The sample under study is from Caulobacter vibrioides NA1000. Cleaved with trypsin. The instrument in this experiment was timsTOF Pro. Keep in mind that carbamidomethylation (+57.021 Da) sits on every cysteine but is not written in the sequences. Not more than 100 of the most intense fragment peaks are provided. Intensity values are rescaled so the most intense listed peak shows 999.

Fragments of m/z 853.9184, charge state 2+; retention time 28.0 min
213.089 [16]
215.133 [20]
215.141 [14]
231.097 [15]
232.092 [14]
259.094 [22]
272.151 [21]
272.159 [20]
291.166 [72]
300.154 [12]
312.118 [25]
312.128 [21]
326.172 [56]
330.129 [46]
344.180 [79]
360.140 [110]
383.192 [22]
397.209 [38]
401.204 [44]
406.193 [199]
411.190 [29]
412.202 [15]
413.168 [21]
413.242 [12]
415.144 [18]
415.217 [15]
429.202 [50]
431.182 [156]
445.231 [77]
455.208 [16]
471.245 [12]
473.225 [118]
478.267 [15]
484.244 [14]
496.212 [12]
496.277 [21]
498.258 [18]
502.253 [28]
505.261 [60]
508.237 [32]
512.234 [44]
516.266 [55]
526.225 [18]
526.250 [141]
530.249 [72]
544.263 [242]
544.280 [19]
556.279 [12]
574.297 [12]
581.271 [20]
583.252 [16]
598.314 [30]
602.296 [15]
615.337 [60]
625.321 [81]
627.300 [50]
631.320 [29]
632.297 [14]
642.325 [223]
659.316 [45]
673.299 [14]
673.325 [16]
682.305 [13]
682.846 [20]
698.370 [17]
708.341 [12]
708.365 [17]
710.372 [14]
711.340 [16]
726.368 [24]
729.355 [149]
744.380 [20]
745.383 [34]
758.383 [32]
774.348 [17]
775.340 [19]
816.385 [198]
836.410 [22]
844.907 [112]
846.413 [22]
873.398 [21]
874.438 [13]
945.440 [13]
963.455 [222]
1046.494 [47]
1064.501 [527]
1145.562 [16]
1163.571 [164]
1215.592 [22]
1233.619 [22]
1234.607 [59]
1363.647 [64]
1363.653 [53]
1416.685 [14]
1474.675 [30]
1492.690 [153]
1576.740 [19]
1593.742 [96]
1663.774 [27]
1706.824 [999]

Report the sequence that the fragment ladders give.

A precursor at m/z 853.9184 with charge 2+ means a neutral mass of 1705.822 Da.

The y series goes from the C-terminus, and its starting value is water plus a proton (19.018):
y 291.166: +272.148 = an unresolved gap
y 406.193: +115.027 = D
y 505.261: +99.068 = V
y 642.325: +137.064 = H
y 729.355: +87.030 = S
y 816.385: +87.030 = S
y 963.455: +147.070 = F
y 1064.501: +101.046 = T
y 1163.571: +99.070 = V
y 1234.607: +71.036 = A
y 1363.647: +129.040 = E
y 1492.690: +129.043 = E
y 1593.742: +101.052 = T
The last y ion falls 113.09 short of MH+, which corresponds to L/I

We read the b series from the N-terminus, starting from a proton (1.007):
b2 215.141: +214.134 = maybe L/I + T; order not shown
b3 344.180: +129.039 = E
b4 473.225: +129.045 = E
b5 544.263: +71.038 = A
b7 744.380: +200.117 = maybe L/I + S, or T + V; order not shown

From these steps alone: LTEEAVTFSSHVD<gap 272.148>. Mass does not tell L from I, so L stands for either.

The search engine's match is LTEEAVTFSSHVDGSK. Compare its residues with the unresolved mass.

272.148: GSK, 272.148 by calculation
The peptide's calculated mass is 1705.816 Da.

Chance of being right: 0.99
Peak identities:
213.09,internal TE-H2O
215.14,b2
231.10,internal TE
259.09,internal EE
272.16,internal AVT
291.17,y3
300.15,internal EAV
312.12,internal EEA-H2O
312.13,internal SSH
326.17,b3-H2O
330.13,internal EEA
344.18,b3
360.14,internal TEE
401.20,internal EAVT
406.19,y4
429.20,internal EEAV
445.23,a4
455.21,b4-H2O
473.23,b4
505.26,y5
516.27,a5
526.25,b5-H2O
544.26,b5
625.32,b6-H2O
642.33,y6
673.33,y13-H2O 2+
711.34,y7-H2O
726.37,b7-H2O
729.36,y7
744.38,b7
816.39,y8
844.91,precursor-H2O 2+
945.44,y9-H2O
963.46,y9
1046.49,y10-H2O
1064.50,y10
1145.56,y11-H2O
1163.57,y11
1234.61,y12
1363.65,y13
1474.68,y14-H2O
1492.69,y14
1593.74,y15
1706.82,precursor